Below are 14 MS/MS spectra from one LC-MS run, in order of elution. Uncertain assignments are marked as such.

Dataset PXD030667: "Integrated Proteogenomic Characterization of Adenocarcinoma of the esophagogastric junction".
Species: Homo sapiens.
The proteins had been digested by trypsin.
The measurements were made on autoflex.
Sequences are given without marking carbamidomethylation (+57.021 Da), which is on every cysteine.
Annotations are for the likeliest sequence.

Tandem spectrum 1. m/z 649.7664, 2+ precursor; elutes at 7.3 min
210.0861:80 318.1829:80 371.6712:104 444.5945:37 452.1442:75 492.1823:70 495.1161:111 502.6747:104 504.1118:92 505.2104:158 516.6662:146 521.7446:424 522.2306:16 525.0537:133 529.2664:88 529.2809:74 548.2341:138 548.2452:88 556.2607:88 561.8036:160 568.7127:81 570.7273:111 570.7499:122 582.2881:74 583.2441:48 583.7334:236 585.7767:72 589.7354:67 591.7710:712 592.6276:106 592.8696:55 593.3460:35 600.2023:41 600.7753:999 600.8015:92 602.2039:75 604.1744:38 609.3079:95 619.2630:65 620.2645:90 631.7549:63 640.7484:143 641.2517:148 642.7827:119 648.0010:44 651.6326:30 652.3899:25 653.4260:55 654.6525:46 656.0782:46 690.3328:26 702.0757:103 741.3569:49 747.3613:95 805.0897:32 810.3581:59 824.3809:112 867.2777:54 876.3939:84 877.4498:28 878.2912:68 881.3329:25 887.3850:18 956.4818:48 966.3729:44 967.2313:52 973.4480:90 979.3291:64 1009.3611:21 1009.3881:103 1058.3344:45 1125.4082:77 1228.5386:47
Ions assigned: 521.7446 y(9)-H3PO4^2+, 548.2341 y(4), 570.7273 y(9)^2+, 582.2881 b(6)-H3PO4, 600.7753 precursor-H3PO4^2+, 619.2630 y(5), 640.7484 precursor-H2O^2+, 641.2517 precursor-NH3^2+, 747.3613 y(6), 876.3939 y(7), 973.4480 y(8), 1009.3881 b(9)
Candidate: ASS[+79.9663]PEKAEEDR, 98%

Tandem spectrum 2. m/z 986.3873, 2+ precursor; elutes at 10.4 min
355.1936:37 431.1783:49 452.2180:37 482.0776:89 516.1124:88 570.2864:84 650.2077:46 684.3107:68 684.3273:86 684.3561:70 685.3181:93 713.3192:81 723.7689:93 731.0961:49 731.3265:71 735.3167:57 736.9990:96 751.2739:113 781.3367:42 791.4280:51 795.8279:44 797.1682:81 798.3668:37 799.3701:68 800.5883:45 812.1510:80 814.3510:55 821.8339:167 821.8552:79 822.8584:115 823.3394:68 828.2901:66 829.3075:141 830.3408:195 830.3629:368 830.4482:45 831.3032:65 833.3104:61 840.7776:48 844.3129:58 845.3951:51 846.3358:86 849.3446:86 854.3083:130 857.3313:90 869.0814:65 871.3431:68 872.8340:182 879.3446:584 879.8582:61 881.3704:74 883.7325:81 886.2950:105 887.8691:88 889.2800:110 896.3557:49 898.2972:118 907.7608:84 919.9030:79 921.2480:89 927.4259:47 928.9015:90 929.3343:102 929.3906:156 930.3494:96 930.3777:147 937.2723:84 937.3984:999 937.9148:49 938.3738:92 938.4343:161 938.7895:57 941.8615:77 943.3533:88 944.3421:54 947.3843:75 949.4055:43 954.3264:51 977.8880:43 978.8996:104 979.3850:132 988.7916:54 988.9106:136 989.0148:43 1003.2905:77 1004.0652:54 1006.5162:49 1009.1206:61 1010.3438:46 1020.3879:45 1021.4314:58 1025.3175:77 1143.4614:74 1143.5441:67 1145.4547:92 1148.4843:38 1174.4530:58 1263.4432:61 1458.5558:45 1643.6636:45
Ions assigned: 684.3273 b(6), 731.3265 y(7)-H3PO4, 781.3367 b(7)-NH3, 798.3668 b(7), 829.3075 y(7), 830.3629 y(15)-H3PO4^2+, 879.3446 y(15)^2+, 887.8691 y(16)-H3PO4^2+, 937.3984 precursor-H3PO4^2+, 944.3421 y(8), 977.8880 precursor-NH3^2+, 1143.4614 b(10)
Candidate: VDPEKDNETDQGS[+79.9663]NSEK, 50%; else VDPEKDNETDQGSNS[+79.9663]EK, 40%
The doubt is over which residue is modified.

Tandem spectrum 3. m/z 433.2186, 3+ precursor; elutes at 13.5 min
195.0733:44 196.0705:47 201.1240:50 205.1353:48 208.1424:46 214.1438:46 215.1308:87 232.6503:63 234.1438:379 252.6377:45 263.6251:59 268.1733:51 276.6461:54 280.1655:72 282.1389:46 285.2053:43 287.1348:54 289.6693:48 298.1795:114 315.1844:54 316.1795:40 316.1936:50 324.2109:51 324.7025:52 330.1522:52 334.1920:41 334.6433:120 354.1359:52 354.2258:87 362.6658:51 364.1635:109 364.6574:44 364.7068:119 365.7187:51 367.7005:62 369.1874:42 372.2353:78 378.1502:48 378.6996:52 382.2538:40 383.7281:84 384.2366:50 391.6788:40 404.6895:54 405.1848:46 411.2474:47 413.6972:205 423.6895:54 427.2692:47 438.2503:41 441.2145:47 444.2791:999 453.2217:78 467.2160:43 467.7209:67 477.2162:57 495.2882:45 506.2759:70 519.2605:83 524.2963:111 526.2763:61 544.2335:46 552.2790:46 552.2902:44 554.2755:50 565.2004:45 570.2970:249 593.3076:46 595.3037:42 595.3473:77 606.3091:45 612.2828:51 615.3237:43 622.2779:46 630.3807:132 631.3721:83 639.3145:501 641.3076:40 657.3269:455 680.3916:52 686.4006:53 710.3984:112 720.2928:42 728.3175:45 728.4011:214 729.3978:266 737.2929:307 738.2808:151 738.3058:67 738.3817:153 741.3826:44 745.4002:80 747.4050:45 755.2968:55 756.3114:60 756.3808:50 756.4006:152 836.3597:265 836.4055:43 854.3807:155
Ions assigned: 201.1240 internal-IS, 234.1438 y(2), 268.1733 b(2)-NH3, 285.2053 b(2), 334.6433 b(5)^2+, 354.2258 b(3)-H2O, 372.2353 b(3), 378.6996 b(7)-H3PO4^2+, 444.2791 y(4), 467.2160 b(8)-H2O^2+, 570.2970 b(5)-H3PO4, 630.3807 y(6), 657.3269 b(6)-H3PO4, 737.2929 b(6)-H2O, 738.2808 b(6)-NH3, 745.4002 y(7), 755.2968 b(6), 756.4006 b(7)-H3PO4, 836.3597 b(7)-H2O, 854.3807 b(7)
Candidate: RKST[+79.9663]DSVPISK, 55%; else RKS[+79.9663]TDSVPISK, 45%
The doubt is over which residue is modified.

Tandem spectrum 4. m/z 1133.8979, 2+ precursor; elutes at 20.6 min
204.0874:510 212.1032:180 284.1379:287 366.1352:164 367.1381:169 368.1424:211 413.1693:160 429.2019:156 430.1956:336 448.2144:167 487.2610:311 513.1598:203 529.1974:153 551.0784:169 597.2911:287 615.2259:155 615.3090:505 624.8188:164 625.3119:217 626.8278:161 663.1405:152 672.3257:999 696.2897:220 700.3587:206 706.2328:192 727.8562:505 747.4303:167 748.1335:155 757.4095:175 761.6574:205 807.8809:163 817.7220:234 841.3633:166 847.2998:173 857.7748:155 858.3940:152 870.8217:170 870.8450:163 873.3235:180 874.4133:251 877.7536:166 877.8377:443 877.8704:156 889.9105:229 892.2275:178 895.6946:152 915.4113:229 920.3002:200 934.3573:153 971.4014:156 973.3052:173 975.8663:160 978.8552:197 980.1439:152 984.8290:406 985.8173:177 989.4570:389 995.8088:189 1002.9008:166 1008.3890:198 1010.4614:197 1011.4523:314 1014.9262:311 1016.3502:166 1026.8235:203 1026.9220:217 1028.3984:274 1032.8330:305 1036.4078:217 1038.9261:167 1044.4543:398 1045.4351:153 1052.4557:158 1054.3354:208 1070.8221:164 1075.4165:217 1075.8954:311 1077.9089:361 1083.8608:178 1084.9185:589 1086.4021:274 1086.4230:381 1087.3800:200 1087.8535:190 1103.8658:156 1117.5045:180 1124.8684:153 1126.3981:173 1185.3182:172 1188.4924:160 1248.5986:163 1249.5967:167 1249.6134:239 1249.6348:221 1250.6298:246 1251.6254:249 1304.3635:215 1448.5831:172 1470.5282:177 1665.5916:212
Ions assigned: 413.1693 b(4)-NH3, 429.2019 y(4)-H2O, 430.1956 b(4), 597.2911 y(6)-H2O, 615.3090 y(6), 672.3257 y(7), 841.3633 y(9)-NH3, 858.3940 y(9), 915.4113 y(10), 1044.4543 y(11), 1054.3354 b(10)-H3PO4, 1084.9185 precursor-H3PO4^2+, 1665.5916 y(16)
Candidate: NSVEGDS[+79.9663]TS[+79.9663]DAEGDAGPAGQDK, 30%; else NS[+79.9663]VEGDSTS[+79.9663]DAEGDAGPAGQDK, 20%; else NSVEGDST[+79.9663]S[+79.9663]DAEGDAGPAGQDK, 10%; else NSVEGDS[+79.9663]T[+79.9663]SDAEGDAGPAGQDK, 10%
The doubt is over which residue is modified.

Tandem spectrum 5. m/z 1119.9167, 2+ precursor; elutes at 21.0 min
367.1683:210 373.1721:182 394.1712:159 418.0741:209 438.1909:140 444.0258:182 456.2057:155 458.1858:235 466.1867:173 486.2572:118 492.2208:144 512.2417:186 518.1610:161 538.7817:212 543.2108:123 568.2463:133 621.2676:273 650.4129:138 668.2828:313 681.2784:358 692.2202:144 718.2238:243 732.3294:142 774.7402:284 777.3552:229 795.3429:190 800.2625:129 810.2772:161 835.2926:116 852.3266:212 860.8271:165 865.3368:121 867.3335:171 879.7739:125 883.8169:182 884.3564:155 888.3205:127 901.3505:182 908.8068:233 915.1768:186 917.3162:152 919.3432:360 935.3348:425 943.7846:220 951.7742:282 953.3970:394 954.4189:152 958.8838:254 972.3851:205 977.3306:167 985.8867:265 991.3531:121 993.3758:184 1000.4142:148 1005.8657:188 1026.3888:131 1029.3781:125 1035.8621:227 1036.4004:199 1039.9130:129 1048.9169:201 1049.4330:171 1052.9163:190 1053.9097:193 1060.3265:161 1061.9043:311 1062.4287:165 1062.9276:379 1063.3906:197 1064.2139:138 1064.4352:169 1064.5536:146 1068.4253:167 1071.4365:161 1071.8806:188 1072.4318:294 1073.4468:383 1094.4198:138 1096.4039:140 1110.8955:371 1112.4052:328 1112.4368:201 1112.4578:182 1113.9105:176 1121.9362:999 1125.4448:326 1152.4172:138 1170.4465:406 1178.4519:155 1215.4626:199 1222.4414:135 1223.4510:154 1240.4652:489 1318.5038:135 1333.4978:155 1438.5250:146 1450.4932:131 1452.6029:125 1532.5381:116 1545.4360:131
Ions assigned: 373.1721 b(4), 456.2057 b(5)-H2O, 492.2208 y(4), 621.2676 y(5), 810.2772 y(15)-NH3^2+, 865.3368 y(8)-NH3, 953.3970 y(9), 1005.8657 y(19)^2+, 1068.4253 y(10), 1073.4468 b(11)-H3PO4, 1125.4448 y(11), 1223.4510 y(12)-NH3, 1240.4652 y(12), 1438.5250 y(14)-NH3
Candidate: EVGSTET[+79.9663]SQDGDASSSEGEMR, 45%; else EVGSTETS[+79.9663]QDGDASSSEGEMR, 20%; else EVGST[+79.9663]ETSQDGDASSSEGEMR, 15%; else EVGS[+79.9663]TETSQDGDASSSEGEMR, 5%
The doubt is over which residue is modified.

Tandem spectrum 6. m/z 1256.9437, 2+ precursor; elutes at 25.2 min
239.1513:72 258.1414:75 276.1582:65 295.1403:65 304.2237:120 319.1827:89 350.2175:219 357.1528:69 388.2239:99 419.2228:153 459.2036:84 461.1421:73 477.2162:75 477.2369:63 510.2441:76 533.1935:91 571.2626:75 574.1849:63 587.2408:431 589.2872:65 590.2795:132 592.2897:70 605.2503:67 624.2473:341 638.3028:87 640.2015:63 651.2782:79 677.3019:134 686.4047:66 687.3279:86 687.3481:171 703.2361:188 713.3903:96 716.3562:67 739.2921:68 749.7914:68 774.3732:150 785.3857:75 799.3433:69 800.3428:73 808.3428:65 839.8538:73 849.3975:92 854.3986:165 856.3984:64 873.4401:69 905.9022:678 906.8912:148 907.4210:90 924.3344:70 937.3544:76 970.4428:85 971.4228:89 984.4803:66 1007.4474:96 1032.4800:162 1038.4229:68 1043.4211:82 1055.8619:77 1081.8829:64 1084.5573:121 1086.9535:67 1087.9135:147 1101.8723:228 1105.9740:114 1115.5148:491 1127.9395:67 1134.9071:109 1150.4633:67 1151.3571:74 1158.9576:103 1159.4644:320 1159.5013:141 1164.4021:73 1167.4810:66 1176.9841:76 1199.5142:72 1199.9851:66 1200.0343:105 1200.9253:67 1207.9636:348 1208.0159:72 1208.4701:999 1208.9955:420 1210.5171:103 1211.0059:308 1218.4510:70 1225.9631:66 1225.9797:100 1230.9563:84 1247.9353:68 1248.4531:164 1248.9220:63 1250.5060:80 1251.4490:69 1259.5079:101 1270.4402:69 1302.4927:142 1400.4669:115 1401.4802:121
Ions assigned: 258.1414 y(2)-H2O, 276.1582 y(2), 350.2175 b(3), 510.2441 b(4), 590.2795 y(5), 638.3028 b(5), 677.3019 y(6), 785.3857 b(6), 854.3986 b(7)-H3PO4, 1101.8723 y(18)-H3PO4^2+, 1134.9071 b(19)-H3PO4^2+, 1164.4021 b(9)-NH3, 1207.9636 precursor-H3PO4^2+, 1247.9353 precursor-H2O^2+, 1248.4531 precursor-NH3^2+
Candidate: VLHCQFS[+79.9663]DNS[+79.9663]DDEESEGQEK, 90%; else VLHCQFS[+79.9663]DNSDDEES[+79.9663]EGQEK, 5%
The doubt is over which residue is modified.

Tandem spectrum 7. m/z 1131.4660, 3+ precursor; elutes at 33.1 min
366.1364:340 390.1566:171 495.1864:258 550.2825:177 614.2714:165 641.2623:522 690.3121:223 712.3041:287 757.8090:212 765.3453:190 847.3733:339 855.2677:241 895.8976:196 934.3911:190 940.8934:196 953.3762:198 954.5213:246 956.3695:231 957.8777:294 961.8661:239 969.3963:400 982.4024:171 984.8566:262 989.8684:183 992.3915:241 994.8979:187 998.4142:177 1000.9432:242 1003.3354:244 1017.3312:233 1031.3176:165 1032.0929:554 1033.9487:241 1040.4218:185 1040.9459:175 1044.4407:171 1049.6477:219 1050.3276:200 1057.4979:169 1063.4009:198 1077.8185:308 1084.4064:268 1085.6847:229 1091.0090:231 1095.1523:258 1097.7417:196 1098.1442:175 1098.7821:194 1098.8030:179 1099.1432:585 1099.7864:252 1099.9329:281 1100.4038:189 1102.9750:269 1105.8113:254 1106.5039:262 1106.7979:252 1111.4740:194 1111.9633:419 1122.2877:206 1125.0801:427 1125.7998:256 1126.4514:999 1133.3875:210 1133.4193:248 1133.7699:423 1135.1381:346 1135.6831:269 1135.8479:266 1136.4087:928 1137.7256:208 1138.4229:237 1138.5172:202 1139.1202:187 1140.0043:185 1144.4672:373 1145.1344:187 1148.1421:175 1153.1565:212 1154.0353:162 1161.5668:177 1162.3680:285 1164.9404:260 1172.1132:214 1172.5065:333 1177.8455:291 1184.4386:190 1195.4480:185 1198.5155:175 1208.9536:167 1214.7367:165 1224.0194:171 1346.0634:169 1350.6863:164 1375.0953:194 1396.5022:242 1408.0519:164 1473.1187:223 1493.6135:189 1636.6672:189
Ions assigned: 641.2623 y(5), 712.3041 y(6), 847.3733 b(16)^2+, 969.3963 y(9), 1098.8030 precursor-H3PO4^3+, 1099.1432 precursor-H3PO4^3+ isotope, 1100.4038 y(19)^2+, 1125.7998 precursor-NH3^3+, 1195.4480 y(11)-NH3
Candidate: TAMSTPHVAEPAENEQDEQDENGAEAS[+79.9663]ADLR, 60%

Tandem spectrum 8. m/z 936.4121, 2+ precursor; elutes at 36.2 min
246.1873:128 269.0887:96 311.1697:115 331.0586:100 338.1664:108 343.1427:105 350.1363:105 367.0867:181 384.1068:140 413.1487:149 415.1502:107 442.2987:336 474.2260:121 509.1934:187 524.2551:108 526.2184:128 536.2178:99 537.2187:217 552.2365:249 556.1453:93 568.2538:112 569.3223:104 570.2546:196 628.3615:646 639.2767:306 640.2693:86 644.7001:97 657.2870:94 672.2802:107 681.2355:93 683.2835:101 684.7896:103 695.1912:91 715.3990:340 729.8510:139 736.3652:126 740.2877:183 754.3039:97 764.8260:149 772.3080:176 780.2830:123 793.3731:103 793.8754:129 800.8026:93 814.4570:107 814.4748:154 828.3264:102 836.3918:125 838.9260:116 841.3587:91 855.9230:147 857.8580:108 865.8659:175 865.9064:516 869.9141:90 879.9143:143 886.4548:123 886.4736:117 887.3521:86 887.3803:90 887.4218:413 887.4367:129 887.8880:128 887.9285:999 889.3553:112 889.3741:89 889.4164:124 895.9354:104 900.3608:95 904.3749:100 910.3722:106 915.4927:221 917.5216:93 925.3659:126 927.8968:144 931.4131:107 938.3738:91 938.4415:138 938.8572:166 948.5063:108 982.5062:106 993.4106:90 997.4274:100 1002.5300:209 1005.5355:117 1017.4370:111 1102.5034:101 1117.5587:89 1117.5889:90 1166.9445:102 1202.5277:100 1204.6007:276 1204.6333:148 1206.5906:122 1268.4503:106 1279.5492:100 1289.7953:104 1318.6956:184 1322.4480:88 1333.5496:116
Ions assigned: 442.2987 y(4), 570.2546 b(6)-H3PO4, 628.3615 y(6), 657.2870 b(7)-H3PO4, 715.3990 y(7), 736.3652 y(15)-H2O^2+, 772.3080 b(8)-H3PO4, 793.3731 y(16)-H2O^2+, 793.8754 y(16)-NH3^2+, 814.4748 y(8), 887.4218 precursor-H3PO4^2+, 915.4927 y(9), 927.8968 precursor-NH3^2+, 1002.5300 y(10), 1117.5587 y(11), 1204.6007 y(12)
Candidate: T[+79.9663]SNGDLSDSTVSADPVVK, 60%; else TS[+79.9663]NGDLSDSTVSADPVVK, 25%
The doubt is over which residue is modified.

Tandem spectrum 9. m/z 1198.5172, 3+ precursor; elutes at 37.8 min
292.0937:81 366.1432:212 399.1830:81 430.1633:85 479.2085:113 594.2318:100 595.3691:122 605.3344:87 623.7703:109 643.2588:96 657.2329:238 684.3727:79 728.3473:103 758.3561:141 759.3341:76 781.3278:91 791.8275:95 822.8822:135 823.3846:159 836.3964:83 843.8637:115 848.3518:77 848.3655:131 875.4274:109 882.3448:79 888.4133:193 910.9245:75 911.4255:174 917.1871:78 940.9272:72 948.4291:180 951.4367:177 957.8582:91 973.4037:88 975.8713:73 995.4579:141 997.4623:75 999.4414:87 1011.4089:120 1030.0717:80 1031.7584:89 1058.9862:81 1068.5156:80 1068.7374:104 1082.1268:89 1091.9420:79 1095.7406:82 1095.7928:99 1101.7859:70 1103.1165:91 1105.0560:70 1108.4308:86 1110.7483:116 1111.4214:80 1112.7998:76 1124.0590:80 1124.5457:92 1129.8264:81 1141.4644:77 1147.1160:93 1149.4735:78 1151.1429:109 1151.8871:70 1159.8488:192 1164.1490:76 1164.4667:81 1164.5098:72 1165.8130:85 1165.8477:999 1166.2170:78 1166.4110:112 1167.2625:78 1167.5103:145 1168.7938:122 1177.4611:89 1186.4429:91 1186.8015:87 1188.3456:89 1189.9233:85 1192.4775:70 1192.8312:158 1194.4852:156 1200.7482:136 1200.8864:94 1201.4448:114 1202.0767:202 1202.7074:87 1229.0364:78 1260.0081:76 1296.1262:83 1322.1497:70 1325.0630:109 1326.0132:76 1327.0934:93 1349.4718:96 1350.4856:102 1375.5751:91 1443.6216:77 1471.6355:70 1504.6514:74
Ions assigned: 479.2085 y(4), 594.2318 y(5), 758.3561 b(14)^2+, 822.8822 b(15)^2+, 823.3846 b(15)^2+ isotope, 848.3655 b(8), 882.3448 y(16)^2+, 951.4367 b(17)^2+, 1058.9862 b(19)^2+, 1164.5098 y(11)-H3PO4, 1165.8477 precursor-H3PO4^3+, 1192.8312 precursor-NH3^3+, 1260.0081 y(22)^2+
Candidate: STASDKEEVKPDDLEWASQQSTETGS[+79.9663]LDGSCR, 25%; else STASDKEEVKPDDLEWASQQST[+79.9663]ETGSLDGSCR, 20%; else STASDKEEVKPDDLEWASQQSTET[+79.9663]GSLDGSCR, 20%; else STASDKEEVKPDDLEWASQQS[+79.9663]TETGSLDGSCR, 15%
The doubt is over which residue is modified.

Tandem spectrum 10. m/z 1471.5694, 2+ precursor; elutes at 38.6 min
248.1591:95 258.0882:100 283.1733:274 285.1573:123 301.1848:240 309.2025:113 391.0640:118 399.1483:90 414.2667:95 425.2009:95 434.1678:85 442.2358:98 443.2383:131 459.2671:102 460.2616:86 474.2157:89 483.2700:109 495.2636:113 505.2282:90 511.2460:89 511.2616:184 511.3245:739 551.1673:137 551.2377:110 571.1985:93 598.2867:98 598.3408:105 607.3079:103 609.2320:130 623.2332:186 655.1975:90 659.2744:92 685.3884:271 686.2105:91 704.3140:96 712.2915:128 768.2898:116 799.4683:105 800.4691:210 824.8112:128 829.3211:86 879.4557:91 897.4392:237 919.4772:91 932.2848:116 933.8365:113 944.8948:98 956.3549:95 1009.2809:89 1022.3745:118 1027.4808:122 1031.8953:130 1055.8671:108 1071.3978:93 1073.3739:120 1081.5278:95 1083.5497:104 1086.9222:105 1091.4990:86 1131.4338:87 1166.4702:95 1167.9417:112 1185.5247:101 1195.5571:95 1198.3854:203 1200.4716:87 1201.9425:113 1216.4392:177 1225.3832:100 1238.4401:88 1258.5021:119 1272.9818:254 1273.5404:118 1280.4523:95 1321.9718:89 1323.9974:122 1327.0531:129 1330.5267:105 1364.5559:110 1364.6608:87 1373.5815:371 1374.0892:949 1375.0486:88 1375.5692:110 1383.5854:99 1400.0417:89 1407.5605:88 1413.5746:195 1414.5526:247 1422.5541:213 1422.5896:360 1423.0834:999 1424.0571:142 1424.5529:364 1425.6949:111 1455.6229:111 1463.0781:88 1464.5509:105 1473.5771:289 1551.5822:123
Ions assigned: 283.1733 y(3)-H2O, 301.1848 y(3), 309.2025 b(3)-H2O, 414.2667 y(4), 442.2358 b(4), 511.2616 b(5)-H3PO4, 511.3245 y(5), 598.2867 b(6)-H3PO4, 598.3408 y(6), 609.2320 b(5), 685.3884 y(7), 944.8948 y(17)-H3PO4^2+, 956.3549 b(8), 1071.3978 b(9), 1195.5571 y(11), 1201.9425 y(21)-H3PO4^2+, 1422.5896 precursor-H3PO4^2+, 1423.0834 precursor-H3PO4^2+ isotope, 1463.0781 precursor-NH3^2+
Candidate: GRLDS[+79.9663]SEMDHS[+79.9663]ENEDYTMSSPLPGK, 65%; else GRLDS[+79.9663]SEMDHSENEDY[+79.9663]TMSSPLPGK, 10%
The doubt is over which residue is modified.

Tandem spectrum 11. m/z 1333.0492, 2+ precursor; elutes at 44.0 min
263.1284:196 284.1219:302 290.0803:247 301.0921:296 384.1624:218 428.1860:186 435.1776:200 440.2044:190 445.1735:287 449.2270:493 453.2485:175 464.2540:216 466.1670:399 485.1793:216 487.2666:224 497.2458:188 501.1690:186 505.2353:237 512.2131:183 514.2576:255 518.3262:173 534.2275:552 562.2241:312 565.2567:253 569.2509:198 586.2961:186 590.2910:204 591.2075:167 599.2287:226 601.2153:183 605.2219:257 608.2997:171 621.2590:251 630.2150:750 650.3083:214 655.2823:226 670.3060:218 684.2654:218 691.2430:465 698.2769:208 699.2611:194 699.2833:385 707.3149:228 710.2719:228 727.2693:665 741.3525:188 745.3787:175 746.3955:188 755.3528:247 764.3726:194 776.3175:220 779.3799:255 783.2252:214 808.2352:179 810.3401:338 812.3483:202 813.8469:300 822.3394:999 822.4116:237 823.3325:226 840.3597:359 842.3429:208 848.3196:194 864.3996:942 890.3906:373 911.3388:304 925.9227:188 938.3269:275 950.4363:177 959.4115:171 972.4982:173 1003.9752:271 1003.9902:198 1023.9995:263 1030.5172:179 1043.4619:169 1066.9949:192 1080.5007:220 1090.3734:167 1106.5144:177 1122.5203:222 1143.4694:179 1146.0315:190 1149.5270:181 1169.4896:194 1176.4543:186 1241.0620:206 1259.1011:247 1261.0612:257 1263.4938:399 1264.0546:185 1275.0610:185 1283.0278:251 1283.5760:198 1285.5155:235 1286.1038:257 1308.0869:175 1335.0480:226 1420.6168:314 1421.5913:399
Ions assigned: 290.0803 b(2), 449.2270 y(4), 630.2150 b(6)-H3PO4, 727.2693 b(7)-H3PO4, 764.3726 y(7), 840.3597 b(8)-H3PO4, 864.3996 y(16)^2+, 938.3269 b(8), 950.4363 y(9), 1003.9752 y(19)-H3PO4^2+, 1420.6168 y(13)
Candidate: ECSPSS[+79.9663]PLPPLPEDEEGSEVTNSK, 70%; else ECS[+79.9663]PSSPLPPLPEDEEGSEVTNSK, 10%; else ECSPS[+79.9663]SPLPPLPEDEEGSEVTNSK, 5%
The doubt is over which residue is modified.

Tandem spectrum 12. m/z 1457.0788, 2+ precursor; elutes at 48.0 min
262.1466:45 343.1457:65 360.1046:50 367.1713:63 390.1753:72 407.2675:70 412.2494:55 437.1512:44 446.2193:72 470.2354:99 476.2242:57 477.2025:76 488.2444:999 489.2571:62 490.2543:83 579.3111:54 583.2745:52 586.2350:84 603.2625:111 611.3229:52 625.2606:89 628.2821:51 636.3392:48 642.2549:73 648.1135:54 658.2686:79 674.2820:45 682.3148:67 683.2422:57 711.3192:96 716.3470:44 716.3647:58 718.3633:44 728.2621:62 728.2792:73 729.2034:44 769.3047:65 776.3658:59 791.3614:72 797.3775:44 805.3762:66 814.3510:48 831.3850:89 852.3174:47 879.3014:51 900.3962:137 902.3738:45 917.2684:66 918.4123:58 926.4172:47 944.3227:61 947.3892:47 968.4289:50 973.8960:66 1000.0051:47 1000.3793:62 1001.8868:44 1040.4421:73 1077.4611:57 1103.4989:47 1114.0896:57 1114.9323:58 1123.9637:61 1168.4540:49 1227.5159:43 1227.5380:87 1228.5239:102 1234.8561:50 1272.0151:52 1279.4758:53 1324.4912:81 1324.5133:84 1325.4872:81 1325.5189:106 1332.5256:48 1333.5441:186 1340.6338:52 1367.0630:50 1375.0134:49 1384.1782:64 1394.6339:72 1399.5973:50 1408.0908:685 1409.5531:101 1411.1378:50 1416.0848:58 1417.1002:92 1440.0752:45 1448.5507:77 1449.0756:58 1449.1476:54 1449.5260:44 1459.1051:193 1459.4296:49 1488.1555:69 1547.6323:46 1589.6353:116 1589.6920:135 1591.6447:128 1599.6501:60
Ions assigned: 262.1466 y(2), 360.1046 internal-EDD, 470.2354 y(4)-H2O, 488.2444 y(4), 586.2350 y(5)-NH3, 603.2625 y(5), 628.2821 b(5), 716.3647 y(6), 814.3510 y(7)-NH3, 831.3850 y(7), 900.3962 y(8)-H3PO4, 1324.5133 y(11), 1325.5189 y(11) isotope, 1332.5256 b(11), 1408.0908 precursor-H3PO4^2+, 1448.5507 precursor-NH3^2+, 1589.6353 b(14)
Candidate: [-17.0265]-QSCLRPFTEDDAADPNDS[+79.9663]DIDPESR, 75%; else [-17.0265]-QSCLRPFT[+79.9663]EDDAADPNDSDIDPESR, 10%
The doubt is over which residue is modified.

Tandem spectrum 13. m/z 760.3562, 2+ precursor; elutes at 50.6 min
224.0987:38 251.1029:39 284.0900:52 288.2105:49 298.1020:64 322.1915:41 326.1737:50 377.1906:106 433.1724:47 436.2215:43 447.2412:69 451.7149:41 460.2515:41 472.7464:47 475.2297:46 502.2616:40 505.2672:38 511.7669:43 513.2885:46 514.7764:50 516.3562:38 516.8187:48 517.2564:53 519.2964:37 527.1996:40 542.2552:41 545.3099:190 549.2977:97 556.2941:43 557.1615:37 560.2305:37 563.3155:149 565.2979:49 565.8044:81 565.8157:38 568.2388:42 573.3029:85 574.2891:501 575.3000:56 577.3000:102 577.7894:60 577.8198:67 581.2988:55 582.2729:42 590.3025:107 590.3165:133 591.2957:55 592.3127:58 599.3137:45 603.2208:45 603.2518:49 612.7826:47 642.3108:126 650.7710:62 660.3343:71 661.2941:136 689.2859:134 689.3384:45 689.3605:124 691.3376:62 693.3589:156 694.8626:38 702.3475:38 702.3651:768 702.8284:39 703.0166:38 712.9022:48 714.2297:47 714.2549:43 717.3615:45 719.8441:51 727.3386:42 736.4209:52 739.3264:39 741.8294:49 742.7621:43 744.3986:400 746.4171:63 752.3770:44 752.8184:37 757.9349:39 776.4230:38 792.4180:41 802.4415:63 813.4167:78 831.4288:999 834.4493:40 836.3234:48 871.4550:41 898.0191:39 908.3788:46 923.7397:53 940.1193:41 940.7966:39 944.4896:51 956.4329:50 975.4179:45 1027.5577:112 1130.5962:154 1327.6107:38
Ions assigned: 326.1737 b(3), 460.2515 y(4), 505.2672 y(10)-H2O^2+, 556.2941 y(5)-H2O, 574.2891 y(5), 599.3137 y(12)-H3PO4^2+, 661.2941 a(6), 689.2859 b(6), 744.3986 y(7), 813.4167 y(8)-H2O, 831.4288 y(8), 1027.5577 y(10), 1327.6107 b(13)-H2O
Candidate: [-17.0265]-QITS[+79.9663]PVSGINGDIR, 95%

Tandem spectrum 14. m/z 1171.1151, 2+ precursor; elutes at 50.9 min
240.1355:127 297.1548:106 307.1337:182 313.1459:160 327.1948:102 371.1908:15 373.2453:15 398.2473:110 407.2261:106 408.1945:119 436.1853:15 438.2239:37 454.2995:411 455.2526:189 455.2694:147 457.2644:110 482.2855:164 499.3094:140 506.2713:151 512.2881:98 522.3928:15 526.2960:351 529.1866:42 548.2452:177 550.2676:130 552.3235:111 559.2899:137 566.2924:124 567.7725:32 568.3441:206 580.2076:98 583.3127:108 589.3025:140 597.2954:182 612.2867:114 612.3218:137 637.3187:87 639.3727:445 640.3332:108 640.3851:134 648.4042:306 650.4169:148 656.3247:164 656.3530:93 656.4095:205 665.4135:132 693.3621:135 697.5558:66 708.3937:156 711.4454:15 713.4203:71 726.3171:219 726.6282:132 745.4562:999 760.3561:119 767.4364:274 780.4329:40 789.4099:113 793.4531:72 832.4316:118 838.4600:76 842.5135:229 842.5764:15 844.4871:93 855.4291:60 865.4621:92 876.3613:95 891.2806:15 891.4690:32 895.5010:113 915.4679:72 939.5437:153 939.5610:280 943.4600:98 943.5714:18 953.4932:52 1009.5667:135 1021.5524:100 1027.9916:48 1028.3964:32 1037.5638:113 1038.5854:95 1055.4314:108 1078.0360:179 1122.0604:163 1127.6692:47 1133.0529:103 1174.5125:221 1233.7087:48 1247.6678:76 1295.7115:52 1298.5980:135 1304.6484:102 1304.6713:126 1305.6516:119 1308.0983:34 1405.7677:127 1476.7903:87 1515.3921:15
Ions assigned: 297.1548 internal-QAP, 454.2995 y(4), 526.2960 b(6), 639.3727 b(7), 648.4042 y(6), 745.4562 y(7), 767.4364 b(8), 842.5135 y(8), 939.5610 y(9), 1009.5667 a(11), 1037.5638 b(11), 1304.6484 y(12), 1305.6516 y(12) isotope, 1405.7677 y(14)-H3PO4
Candidate: AAALQALQAQAPTS[+79.9663]PPPPPPPLK, 80%; else AAALQALQAQAPT[+79.9663]SPPPPPPPLK, 15%
The doubt is over which residue is modified.